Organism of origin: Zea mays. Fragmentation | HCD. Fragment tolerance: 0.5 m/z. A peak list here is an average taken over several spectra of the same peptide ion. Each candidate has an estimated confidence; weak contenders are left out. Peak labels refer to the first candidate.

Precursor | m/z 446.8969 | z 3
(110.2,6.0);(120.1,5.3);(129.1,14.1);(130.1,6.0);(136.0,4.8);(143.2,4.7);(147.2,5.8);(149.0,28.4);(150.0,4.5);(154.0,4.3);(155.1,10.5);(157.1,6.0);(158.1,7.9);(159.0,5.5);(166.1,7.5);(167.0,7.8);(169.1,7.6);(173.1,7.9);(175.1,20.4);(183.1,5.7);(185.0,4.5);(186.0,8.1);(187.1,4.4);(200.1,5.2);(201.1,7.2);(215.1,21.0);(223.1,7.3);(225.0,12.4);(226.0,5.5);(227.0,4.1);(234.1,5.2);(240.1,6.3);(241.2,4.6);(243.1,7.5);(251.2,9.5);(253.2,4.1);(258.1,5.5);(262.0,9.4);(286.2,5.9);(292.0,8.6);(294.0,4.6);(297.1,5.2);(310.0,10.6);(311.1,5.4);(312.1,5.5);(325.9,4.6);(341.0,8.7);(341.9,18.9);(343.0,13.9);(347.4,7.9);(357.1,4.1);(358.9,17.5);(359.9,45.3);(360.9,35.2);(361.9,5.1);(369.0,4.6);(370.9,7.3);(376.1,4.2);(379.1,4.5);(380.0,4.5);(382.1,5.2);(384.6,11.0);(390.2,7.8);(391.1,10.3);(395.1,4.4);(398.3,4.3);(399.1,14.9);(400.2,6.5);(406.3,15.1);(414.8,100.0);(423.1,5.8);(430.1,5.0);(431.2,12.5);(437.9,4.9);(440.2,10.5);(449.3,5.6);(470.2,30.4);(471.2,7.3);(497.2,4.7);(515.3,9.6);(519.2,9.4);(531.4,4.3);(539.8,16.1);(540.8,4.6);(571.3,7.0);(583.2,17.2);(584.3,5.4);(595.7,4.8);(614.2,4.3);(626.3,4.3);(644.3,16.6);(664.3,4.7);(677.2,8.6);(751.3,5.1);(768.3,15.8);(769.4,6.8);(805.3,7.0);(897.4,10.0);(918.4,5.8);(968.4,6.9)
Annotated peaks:
ion	m/z
y1 +R	175.1
y2 +S	262.0
y3 +H	399.1
y4 +A	470.2
y5 +L	583.2
y5++	292.0
y7 +GQ	768.3
y7++	384.6
y8 +E	897.4
y9 +A	968.4
b2 +LE	243.1
b3++ +Q	186.0
y1-H2O	157.1
y3-NH3	382.1
b2-H2O	225.0
a2	215.1
y4 13C	471.2
y5 13C	584.3
y7 13C	769.4
Matches:
#1 LEQAEGQLAHSR (prob. 99%)
Chemical formula: C55H91N19O20
Calculated monoisotopic mass: 1337.6688 Da
Share of listed intensity explained: 23%
Bonds covered: 9 of 11
Stretches of unproven order: L1-E2, G6-Q7